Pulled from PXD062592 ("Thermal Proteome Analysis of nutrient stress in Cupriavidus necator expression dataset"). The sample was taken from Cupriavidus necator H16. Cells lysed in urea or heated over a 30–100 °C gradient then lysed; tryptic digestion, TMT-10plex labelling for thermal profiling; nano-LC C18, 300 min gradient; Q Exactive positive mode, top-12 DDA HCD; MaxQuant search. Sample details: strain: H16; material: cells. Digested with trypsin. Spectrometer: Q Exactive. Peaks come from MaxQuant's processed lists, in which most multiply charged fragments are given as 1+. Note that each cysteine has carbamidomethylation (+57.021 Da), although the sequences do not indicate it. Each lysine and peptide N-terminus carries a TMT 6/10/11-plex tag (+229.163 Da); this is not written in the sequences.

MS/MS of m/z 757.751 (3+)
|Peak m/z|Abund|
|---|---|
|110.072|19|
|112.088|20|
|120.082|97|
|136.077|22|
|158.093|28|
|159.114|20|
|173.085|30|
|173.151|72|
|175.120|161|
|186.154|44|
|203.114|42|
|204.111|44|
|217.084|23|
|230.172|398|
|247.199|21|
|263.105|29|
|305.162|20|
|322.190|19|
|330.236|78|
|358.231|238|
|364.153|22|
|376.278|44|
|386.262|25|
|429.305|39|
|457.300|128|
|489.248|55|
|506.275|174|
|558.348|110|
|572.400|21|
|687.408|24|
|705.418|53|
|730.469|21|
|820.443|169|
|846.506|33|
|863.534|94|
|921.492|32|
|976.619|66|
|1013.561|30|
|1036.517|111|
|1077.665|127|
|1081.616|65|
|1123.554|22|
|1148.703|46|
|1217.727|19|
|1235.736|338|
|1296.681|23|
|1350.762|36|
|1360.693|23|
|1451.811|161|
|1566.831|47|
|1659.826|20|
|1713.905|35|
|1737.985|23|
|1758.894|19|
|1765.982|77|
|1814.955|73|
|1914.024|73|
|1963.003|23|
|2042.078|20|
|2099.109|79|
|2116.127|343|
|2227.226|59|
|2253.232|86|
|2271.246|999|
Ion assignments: 175.120 = y1+ +R; 322.190 = y2+ +F; 506.275 = y4+ +PS; 863.534 = y5+ +K; 976.619 = y6+ +I; 1077.665 = y7+ +T; 1148.703 = y8+ +A; 1235.736 = y9+ +S; 1350.762 = y10+ +D; 1451.811 = y11+ +T; 1566.831 = y12+ +D; 1713.905 = y13+ +F; 1814.955 = y14+ +T; 1914.024 = y15+ +V; 358.231 = b1+ +Q; 457.300 = b2+ +V; 558.348 = b3+ +T; 705.418 = b4+ +F; 820.443 = b5+ +D; 921.492 = b6+ +T; 1036.517 = b7+ +D; 1123.554 = b8+ +S; 1765.982 = b12+; 158.093 = y1-NH3+; 305.162 = y2-NH3+; 489.248 = y4-NH3+; 846.506 = y5-NH3+; 1217.727 = y9-H2O+; 687.408 = b4-H2O+; 330.236 = a1+; 429.305 = a2+; 1737.985 = a12+; 2271.246 = precursor+; 217.084 = internal DT; 263.105 = internal FD; 364.153 = internal TFD; 572.400 = internal TIK; 112.088 = imm. R-NH3; 120.082 = imm. F; 230.172 = intact tag
Top hit: QVTFDTDSATIKPSFR
Confidence: confident
Other possibilities: none close
Molecular formula: C96[13C]8H165N23[15N]2O31; Theoretical neutral mass: 2270.2312 Da; Cleavages seen: 14 of 15; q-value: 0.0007; Cleavage: one end was not made by the enzyme